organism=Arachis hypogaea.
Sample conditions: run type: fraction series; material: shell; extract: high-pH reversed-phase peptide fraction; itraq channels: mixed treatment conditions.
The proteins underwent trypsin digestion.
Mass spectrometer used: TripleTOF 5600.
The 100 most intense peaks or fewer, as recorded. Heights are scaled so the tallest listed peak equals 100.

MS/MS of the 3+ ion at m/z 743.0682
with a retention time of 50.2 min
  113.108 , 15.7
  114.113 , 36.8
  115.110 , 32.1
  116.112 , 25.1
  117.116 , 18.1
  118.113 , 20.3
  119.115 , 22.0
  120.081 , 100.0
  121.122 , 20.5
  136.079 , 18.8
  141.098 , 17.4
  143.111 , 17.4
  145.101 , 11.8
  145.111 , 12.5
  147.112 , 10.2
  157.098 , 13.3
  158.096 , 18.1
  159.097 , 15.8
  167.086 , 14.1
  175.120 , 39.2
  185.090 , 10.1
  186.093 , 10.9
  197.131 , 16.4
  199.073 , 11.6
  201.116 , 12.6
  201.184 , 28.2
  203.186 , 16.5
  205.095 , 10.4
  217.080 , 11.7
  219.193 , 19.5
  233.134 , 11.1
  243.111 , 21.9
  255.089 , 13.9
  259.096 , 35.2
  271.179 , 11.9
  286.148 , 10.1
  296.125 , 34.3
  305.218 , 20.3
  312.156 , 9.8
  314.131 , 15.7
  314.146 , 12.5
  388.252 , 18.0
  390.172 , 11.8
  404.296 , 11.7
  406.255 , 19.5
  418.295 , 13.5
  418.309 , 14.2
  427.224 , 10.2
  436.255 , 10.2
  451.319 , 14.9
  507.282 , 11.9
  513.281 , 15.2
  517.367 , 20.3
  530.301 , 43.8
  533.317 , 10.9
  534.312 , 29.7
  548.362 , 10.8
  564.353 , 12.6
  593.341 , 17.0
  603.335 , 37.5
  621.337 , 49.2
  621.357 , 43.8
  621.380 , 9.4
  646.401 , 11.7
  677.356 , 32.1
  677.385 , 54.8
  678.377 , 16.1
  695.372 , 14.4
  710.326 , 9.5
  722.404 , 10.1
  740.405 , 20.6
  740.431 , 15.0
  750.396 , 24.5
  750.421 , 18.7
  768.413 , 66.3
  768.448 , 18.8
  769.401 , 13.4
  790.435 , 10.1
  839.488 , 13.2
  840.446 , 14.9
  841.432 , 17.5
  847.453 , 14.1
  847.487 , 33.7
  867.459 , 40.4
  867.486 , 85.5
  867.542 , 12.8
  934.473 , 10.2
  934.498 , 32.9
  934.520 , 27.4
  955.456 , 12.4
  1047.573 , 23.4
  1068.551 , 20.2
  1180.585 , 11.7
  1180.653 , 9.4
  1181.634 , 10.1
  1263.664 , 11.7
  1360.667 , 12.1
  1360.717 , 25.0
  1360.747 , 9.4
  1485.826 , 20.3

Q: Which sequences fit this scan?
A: [+304.2054]-TQSFVPSELSGIFGGQLR [near certain]

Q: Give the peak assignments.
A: tag reporter = 113.108 | tag reporter = 114.113 | tag reporter = 115.110 | tag reporter = 116.112 | tag reporter = 117.116 | tag reporter = 118.113 | tag reporter = 119.115 | tag reporter = 121.122 | y1-NH3 = 158.096 | y1 = 175.120 | internal GGQ = 243.111 | y2-NH3 = 271.179 | b1 = 406.255 | y5-NH3 = 513.281 | y5 = 530.301 | b2 = 534.312 | b3-H2O = 603.335 | b3 = 621.357 | y6 = 677.385 | b4-H2O = 750.421 | b4 = 768.413 | a5 = 839.488 | y16(2+) = 847.453 | y8 = 847.487 | b5 = 867.486 | y9 = 934.520 | y12 = 1263.664 | y13 = 1360.717

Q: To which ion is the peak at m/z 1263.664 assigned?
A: m/z 1263.664 = y12; the last 12 residues (SELSGIFGGQLR), charge 1+.

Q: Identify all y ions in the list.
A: y1, y5, y6, y8, y9, y12, y13 and y16.